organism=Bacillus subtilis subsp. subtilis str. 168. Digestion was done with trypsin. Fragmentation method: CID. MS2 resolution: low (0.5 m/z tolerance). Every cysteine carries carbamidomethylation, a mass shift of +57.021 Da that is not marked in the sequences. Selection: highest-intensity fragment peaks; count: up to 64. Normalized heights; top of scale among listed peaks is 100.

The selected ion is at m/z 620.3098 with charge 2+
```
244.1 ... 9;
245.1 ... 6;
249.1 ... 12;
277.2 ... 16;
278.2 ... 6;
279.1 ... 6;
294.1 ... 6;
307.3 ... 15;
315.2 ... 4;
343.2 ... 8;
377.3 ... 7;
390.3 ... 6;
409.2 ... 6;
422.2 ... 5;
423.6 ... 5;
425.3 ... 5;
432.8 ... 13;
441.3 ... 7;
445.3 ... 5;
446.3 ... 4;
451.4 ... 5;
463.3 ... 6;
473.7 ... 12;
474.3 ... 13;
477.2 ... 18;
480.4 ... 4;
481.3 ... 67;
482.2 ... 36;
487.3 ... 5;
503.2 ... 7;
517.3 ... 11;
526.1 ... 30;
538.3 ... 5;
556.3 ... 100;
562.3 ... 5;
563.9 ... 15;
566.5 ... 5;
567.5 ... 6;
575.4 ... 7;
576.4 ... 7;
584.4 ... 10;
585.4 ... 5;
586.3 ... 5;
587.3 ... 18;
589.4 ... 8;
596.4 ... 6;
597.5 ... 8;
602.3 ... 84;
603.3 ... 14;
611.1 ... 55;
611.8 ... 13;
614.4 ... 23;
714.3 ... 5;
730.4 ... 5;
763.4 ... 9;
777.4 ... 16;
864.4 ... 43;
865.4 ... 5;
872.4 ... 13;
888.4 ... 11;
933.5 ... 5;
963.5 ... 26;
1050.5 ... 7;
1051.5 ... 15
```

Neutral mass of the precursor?
1238.605 Da, found by subtracting 1.00728 from the m/z and multiplying the difference by 2.

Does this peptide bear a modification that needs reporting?
No, there is none to report.

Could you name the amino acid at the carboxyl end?
Arginine, i.e. R.

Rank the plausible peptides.
LYVSYHSTNR (secure)

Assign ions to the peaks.
611.1  precursor-H2O++
864.4  y7
963.5  y8
614.4  y5
477.2  y4
777.4  y6
277.2  b2
563.9  y9++
432.8  y7++
249.1  a2
763.4  b6
390.3  y3
596.4  y5-H2O
463.3  b4
865.4  y7 isotope
933.5  b8-H2O
445.3  b4-H2O

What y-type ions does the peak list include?
y3, y4, y5, y6, y7, y8 and y9.

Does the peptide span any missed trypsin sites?
Count: 0.

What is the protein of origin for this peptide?
Uncharacterized protein YjcM (yjcM, O31635), residues 377 to 386.